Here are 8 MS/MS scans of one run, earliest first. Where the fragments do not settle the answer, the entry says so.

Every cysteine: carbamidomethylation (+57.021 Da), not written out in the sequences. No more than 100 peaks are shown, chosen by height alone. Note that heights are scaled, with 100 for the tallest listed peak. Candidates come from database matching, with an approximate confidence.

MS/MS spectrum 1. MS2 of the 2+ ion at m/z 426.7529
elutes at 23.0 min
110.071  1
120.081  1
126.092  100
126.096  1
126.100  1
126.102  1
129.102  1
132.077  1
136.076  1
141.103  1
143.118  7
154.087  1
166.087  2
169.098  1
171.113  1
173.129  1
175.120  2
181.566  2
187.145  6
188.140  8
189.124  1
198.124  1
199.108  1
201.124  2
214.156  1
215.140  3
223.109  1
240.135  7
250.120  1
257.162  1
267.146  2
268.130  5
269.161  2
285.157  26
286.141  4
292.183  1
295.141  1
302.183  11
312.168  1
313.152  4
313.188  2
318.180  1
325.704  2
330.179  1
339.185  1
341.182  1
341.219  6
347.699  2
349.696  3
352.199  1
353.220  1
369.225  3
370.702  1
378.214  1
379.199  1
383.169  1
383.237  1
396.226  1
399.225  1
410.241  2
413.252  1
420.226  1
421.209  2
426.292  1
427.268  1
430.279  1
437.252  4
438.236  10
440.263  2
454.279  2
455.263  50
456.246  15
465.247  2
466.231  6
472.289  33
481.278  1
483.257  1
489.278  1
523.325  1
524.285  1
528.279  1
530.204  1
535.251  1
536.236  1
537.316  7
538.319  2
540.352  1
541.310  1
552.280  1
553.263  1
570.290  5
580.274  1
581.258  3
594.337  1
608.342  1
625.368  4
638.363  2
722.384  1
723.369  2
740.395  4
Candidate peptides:
1. TLTPAPPR - 80%
Observed mass: 851.491 Da
Identified fragments: {"175.120": "y1", "187.145": "a2", "215.140": "b2", "269.161": "y5 2+", "352.199": "y3-NH3", "369.225": "y3", "440.263": "y4", "537.316": "y5", "538.319": "y5 13C", "638.363": "y6"}

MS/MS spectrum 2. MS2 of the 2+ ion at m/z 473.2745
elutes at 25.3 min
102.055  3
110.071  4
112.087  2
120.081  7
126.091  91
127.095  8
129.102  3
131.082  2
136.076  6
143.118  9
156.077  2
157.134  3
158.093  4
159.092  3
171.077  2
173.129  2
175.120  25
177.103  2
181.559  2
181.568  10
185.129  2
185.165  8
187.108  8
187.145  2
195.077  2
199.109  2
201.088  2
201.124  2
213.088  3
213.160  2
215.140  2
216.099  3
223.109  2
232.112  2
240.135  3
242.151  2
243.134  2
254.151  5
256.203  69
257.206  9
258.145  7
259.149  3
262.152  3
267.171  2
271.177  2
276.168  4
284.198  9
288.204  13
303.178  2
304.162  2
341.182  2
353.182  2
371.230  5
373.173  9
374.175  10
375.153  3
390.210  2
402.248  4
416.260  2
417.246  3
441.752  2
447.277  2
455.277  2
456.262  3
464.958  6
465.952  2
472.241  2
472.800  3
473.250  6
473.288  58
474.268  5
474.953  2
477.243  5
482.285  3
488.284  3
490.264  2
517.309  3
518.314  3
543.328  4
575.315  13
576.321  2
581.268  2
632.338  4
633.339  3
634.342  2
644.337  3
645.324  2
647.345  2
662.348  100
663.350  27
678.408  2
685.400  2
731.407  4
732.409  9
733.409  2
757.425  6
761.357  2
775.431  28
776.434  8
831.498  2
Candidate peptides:
1. K[Acetyl]LSSAELR - 98%
Calculated monoisotopic mass: 944.5291 Da | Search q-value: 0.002 | Observed mass: 944.534 Da
Identified fragments: {"102.055": "imm(E)", "112.087": "imm(R-NH3)", "126.091": "imm(K(ac)-NH3)", "127.095": "imm(K(ac)-NH3) 13C", "143.118": "a1", "158.093": "y1-NH3", "173.129": "internal LS-CO", "175.120": "y1", "201.088": "internal AE", "201.124": "internal LS", "215.140": "internal EL-CO", "243.134": "internal EL", "256.203": "a2", "257.206": "a2 13C", "267.171": "b2-NH3", "271.177": "y2-NH3", "284.198": "b2", "288.204": "y2", "371.230": "b3", "375.153": "internal SSAE", "417.246": "y3", "488.284": "y4", "575.315": "y5", "576.321": "y5 13C", "644.337": "y6-H2O", "645.324": "y6-NH3", "662.348": "y6", "663.350": "y6 13C", "757.425": "y7-H2O", "775.431": "y7", "776.434": "y7 13C"}

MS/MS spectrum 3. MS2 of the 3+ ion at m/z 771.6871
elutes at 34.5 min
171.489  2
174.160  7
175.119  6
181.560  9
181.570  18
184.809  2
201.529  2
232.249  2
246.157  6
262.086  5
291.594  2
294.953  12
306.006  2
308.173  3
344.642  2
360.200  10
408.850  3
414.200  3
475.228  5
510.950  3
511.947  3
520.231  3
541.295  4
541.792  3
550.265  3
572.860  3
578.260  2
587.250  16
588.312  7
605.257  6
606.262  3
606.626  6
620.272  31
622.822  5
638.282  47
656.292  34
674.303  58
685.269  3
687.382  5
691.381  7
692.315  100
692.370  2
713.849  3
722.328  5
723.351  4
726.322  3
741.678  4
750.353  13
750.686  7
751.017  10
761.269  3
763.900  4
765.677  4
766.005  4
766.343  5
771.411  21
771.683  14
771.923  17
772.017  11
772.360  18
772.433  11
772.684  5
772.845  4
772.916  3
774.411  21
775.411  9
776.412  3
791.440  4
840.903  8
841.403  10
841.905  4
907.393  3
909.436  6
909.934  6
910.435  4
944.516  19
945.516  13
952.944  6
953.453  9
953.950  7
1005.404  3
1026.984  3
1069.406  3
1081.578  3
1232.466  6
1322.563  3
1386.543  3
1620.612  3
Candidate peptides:
1. M[Oxidation]NFSHGSYEYHK[Acetyl]SVIDNAR - 99%
Calculated monoisotopic mass: 2312.0280 Da | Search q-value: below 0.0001 | Observed mass: 2312.039 Da
Identified fragments: {"175.119": "y1", "246.157": "y2", "262.086": "b2", "360.200": "y3", "414.200": "internal IDNA", "475.228": "y4", "541.295": "y9 2+", "541.792": "y9 2+ 13C", "588.312": "y5", "622.822": "y10 2+", "685.269": "b11 2+", "687.382": "y6", "750.353": "p-CH4SO 3+", "750.686": "p-CH4SO 3+ 13C", "751.017": "p-CH4SO 3+ 13C2", "765.677": "p-H2O 3+", "766.005": "p-H2O 3+ 13C", "766.343": "p-H2O 3+ 13C2", "771.683": "p 3+", "772.017": "p 3+ 13C", "774.411": "y7", "775.411": "y7 13C", "776.412": "y7 13C2", "840.903": "y14 2+", "841.403": "y14 2+ 13C", "841.905": "y14 2+ 13C2", "909.436": "y15 2+", "909.934": "y15 2+ 13C", "910.435": "y15 2+ 13C2", "944.516": "y8", "945.516": "y8 13C", "952.944": "y16 2+", "953.453": "y16 2+ 13C", "953.950": "y16 2+ 13C2", "1005.404": "b9-CH4SO", "1069.406": "b9", "1081.578": "y9", "1232.466": "b10"}

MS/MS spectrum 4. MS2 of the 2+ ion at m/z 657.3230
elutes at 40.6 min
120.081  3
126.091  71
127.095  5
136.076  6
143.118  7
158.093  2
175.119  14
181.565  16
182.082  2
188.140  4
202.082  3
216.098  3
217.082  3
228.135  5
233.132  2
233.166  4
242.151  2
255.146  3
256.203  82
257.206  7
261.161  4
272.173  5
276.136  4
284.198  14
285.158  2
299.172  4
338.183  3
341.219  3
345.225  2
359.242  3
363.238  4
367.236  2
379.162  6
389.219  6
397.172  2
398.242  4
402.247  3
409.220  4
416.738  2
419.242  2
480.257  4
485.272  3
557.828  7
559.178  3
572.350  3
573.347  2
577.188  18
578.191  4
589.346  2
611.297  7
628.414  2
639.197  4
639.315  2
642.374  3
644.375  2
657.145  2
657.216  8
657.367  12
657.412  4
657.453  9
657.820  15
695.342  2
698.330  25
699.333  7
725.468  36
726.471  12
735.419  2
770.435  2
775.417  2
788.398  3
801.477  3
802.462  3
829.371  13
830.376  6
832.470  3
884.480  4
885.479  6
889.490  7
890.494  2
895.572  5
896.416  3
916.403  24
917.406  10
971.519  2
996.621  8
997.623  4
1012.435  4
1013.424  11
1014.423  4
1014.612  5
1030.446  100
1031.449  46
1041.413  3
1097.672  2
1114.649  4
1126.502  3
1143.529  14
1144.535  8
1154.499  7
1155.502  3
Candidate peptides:
1. K[Acetyl]INSMSMAAYR - 99%
Calculated monoisotopic mass: 1312.6268 Da | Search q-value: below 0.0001 | Observed mass: 1312.631 Da
Identified fragments: {"126.091": "imm(K(ac)-NH3)", "127.095": "imm(K(ac)-NH3) 13C", "136.076": "imm(Y)", "143.118": "a1", "158.093": "y1-NH3", "175.119": "y1", "202.082": "internal NS", "228.135": "internal IN", "256.203": "a2", "257.206": "a2 13C", "284.198": "b2", "338.183": "y2", "398.242": "b3", "409.220": "y3", "480.257": "y4", "485.272": "b4", "611.297": "y5", "698.330": "y6", "699.333": "y6 13C", "829.371": "y7", "830.376": "y7 13C", "916.403": "y8", "917.406": "y8 13C", "1012.435": "y9-H2O", "1013.424": "y9-NH3", "1014.423": "y9-NH3 13C", "1030.446": "y9", "1031.449": "y9 13C", "1126.502": "y10-NH3", "1143.529": "y10", "1144.535": "y10 13C"}

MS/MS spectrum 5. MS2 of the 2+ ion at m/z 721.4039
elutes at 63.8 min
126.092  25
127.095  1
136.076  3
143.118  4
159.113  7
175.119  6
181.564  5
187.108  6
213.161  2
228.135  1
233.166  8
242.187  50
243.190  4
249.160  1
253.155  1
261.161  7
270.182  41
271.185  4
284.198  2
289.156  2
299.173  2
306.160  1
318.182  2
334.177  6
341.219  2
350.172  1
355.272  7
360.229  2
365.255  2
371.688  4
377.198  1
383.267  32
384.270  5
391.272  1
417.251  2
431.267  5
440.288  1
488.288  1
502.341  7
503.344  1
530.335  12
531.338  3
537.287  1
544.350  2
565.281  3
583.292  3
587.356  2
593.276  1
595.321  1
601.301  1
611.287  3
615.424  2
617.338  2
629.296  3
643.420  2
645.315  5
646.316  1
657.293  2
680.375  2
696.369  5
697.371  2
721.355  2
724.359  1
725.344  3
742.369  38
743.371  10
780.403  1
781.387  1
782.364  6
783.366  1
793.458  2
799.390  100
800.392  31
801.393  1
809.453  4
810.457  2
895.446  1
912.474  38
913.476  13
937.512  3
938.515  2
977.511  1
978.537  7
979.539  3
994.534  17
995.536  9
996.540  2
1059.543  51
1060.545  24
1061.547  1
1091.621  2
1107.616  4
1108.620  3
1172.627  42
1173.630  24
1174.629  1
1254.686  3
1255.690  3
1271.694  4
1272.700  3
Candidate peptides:
1. K[Acetyl]VIFIGPPGNAMR - 99%
Calculated monoisotopic mass: 1440.7911 Da | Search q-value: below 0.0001 | Observed mass: 1440.793 Da
Identified fragments: {"126.092": "imm(K(ac)-NH3)", "127.095": "imm(K(ac)-NH3) 13C", "143.118": "a1", "175.119": "y1", "213.161": "internal VI", "233.166": "internal IF-CO", "242.187": "a2", "243.190": "a2 13C", "253.155": "b2-NH3", "261.161": "internal IF", "270.182": "b2", "271.185": "b2 13C", "306.160": "y2", "318.182": "internal FIG", "355.272": "a3", "360.229": "internal VIF", "365.255": "b3-H2O", "371.688": "y7 2+", "377.198": "y3", "383.267": "b3", "384.270": "b3 13C", "431.267": "internal IFIG", "502.341": "a4", "503.344": "a4 13C", "530.335": "b4", "531.338": "b4 13C", "615.424": "a5", "643.420": "b5", "645.315": "y6", "646.316": "y6 13C", "725.344": "y7-NH3", "742.369": "y7", "743.371": "y7 13C", "782.364": "y8-NH3", "783.366": "y8-NH3 13C", "799.390": "y8", "800.392": "y8 13C", "801.393": "y8 13C2", "895.446": "y9-NH3", "912.474": "y9", "913.476": "y9 13C", "1059.543": "y10", "1060.545": "y10 13C", "1061.547": "y10 13C2", "1172.627": "y11", "1173.630": "y11 13C", "1174.629": "y11 13C2", "1271.694": "y12", "1272.700": "y12 13C"}

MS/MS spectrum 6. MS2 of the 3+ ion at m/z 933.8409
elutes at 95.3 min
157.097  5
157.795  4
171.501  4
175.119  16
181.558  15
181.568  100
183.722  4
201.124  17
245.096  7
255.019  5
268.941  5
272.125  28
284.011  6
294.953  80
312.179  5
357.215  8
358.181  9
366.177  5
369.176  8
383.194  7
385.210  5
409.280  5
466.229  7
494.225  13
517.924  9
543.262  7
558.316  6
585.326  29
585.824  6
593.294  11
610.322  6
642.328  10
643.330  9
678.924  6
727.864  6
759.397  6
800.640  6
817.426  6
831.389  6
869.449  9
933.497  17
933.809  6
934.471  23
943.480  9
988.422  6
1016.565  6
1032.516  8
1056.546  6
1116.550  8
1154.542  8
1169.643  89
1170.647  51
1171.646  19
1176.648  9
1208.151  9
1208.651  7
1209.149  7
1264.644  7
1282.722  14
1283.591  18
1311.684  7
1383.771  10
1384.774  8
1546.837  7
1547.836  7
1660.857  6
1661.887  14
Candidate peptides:
1. GVDIPM[Oxidation]LANVINYTLPGSSK[Acetyl]IFVHR - 90%
Calculated monoisotopic mass: 2798.4789 Da | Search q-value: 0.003 | Observed mass: 2798.501 Da
Identified fragments: {"157.097": "b2", "175.119": "y1", "272.125": "b3", "312.179": "y2", "357.215": "a4", "358.181": "internal IPM[Oxidation]", "385.210": "b4", "543.262": "internal PM[Oxidation]LAN", "558.316": "y4", "585.326": "y10 2+", "585.824": "y10 2+ 13C", "642.328": "internal PM[Oxidation]LANV", "643.330": "internal PM[Oxidation]LANV 13C", "1056.546": "b20-NH3 2+", "1169.643": "y10", "1170.647": "y10 13C", "1171.646": "y10 13C2", "1208.151": "y21 2+", "1208.651": "y21 2+ 13C", "1209.149": "y21 2+ 13C2", "1282.722": "y11", "1383.771": "y12", "1384.774": "y12 13C", "1546.837": "y13", "1547.836": "y13 13C"}

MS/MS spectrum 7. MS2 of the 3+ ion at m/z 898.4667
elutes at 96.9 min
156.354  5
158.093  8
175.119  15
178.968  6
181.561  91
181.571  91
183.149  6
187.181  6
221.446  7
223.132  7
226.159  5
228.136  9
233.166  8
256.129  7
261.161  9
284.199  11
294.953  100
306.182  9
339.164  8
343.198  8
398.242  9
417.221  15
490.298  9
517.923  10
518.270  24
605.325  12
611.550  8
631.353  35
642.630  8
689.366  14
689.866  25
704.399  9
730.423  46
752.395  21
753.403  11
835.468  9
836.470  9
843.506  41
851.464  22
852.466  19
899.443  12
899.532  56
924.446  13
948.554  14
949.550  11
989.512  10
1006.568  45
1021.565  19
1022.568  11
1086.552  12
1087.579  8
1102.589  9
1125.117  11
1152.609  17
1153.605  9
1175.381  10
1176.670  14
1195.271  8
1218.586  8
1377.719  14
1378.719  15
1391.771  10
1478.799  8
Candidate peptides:
1. MVPLAM[Oxidation]GIVSVSDPQMK[Acetyl]VFDTLTR - 75%
2. M[Oxidation]VPLAMGIVSVSDPQMK[Acetyl]VFDTLTR - 15%
Observed mass: 2692.378 Da
Identified fragments, taking the likeliest candidate: {"158.093": "y1-NH3", "175.119": "y1", "490.298": "y4", "605.325": "y5", "689.366": "y11 2+", "752.395": "y6", "753.403": "y6 13C", "851.464": "y7", "852.466": "y7 13C", "989.512": "y17 2+", "1021.565": "y8", "1022.568": "y8 13C", "1152.609": "y9", "1153.605": "y9 13C", "1377.719": "y11", "1378.719": "y11 13C"}

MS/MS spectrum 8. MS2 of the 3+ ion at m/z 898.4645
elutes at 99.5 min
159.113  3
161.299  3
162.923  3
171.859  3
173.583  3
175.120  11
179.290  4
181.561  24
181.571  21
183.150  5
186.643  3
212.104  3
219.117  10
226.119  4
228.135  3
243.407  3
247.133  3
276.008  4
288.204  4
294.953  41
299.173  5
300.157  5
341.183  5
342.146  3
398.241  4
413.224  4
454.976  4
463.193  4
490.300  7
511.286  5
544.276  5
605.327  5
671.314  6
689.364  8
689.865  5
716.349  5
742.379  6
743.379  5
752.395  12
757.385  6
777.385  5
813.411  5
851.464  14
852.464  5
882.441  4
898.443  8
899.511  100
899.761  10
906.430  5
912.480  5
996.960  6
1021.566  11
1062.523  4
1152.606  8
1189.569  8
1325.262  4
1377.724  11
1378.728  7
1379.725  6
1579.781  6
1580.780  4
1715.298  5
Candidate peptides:
1. MVPLAM[Oxidation]GIVSVSDPQMK[Acetyl]VFDTLTR - 65%
2. M[Oxidation]VPLAMGIVSVSDPQMK[Acetyl]VFDTLTR - 25%
Observed mass: 2692.372 Da
Identified fragments, taking the likeliest candidate: {"175.120": "y1", "490.300": "y4", "511.286": "y8 2+", "605.327": "y5", "689.364": "y11 2+", "689.865": "y11 2+ 13C", "716.349": "b7", "752.395": "y6", "851.464": "y7", "852.464": "y7 13C", "1021.566": "y8", "1152.606": "y9", "1377.724": "y11", "1378.728": "y11 13C", "1379.725": "y11 13C2", "1579.781": "y13", "1580.780": "y13 13C"}

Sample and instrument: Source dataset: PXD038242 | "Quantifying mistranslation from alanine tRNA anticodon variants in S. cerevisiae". Organism of origin: Saccharomyces cerevisiae. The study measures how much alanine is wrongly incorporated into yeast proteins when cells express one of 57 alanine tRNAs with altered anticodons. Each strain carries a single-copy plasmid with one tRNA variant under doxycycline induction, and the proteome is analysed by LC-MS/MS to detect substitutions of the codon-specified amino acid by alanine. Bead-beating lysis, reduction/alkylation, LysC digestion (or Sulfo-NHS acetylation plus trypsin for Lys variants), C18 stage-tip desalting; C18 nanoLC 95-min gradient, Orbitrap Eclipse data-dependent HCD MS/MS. Experimental condition: material: cells; medium: medium lacking leucine and uracil. Digestion enzyme: trypsin. Instrument = Orbitrap Eclipse; fragmentation = HCD.